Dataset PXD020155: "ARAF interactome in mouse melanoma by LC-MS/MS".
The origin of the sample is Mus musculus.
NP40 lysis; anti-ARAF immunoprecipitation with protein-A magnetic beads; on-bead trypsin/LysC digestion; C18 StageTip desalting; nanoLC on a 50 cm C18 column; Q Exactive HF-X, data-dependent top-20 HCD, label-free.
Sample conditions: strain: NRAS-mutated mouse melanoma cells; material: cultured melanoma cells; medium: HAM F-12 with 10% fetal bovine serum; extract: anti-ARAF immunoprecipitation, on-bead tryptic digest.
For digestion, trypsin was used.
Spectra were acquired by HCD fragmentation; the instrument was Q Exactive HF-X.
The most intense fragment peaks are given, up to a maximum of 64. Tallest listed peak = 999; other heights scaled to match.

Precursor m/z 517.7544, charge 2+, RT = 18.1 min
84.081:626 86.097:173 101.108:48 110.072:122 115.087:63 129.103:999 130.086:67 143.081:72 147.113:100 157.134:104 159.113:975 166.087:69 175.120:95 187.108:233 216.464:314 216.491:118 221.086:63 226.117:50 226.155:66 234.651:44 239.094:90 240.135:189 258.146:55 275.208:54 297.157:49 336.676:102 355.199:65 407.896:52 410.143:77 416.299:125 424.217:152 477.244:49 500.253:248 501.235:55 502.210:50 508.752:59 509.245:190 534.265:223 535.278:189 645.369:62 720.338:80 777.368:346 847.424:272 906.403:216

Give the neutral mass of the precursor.
Neutral mass: 1033.494 Da; formula: (m/z − 1.00728) × 2.

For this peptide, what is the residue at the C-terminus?
Arginine, symbol R.

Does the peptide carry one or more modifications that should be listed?
No, there is none to report.

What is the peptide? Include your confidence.
KEGWGGGSTR (prob. 0.99)

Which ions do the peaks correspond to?
84.081,Imm-K-NH3
101.108,a1
175.120,y1
240.135,b2-H2O
258.146,b2
297.157,b3-H2O
477.244,y5
508.752,precursor-H2O 2+
509.245,precursor-NH3 2+
534.265,y6
720.338,y7
777.368,y8
906.403,y9

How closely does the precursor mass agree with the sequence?
The error is +0.1 ppm relative to the theoretical m/z of 517.7543.

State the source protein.
Myosin IF (Myo1f, Q8CG29), residues 881 to 890.

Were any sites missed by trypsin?
After K1; 1 in total.